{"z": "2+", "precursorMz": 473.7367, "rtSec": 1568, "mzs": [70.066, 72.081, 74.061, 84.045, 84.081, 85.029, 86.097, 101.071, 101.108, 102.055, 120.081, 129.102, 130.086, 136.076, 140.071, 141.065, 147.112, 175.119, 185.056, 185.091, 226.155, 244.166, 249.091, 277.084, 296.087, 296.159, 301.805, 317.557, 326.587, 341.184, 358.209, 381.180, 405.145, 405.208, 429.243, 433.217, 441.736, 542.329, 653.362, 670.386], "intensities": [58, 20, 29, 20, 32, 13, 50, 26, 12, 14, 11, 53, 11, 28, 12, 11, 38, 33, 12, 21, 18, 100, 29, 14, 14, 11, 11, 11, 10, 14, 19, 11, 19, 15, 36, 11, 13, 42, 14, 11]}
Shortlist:
  M(+15.99)EQLANPK, probability 99%
Mods: oxidation on M1
Formula: C39H67N11O14S
Calculated mass: 945.4590 Da
Mass error: -0.1 ppm
Share of listed intensity explained: 69%
Bonds covered: 6 of 7
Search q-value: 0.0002
Observed mass: 945.459 Da
Residues the ladder does not order: M1-E2
Fragment matches:
70.066: imm. P
84.045: imm. E-H2O
84.081: imm. K-NH3
86.097: imm. L/I
101.071: imm. Q
101.108: imm. K
102.055: imm. E
129.102: y1-H2O
130.086: y1-NH3
147.112: y1
226.155: y2-H2O
244.166: y2
249.091: a2
277.084: b2
341.184: y3-NH3
358.209: y3
405.145: b3
429.243: y4
441.736: precursor-CH4SO 2+
542.329: y5
653.362: y6-NH3
670.386: y6

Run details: Species in the dataset: Bos taurus and Mus musculus. Sample details: material: retina serial section; section number: 1. Protease for the digest: trypsin. How were the spectra acquired? On Q Exactive HF, using HCD.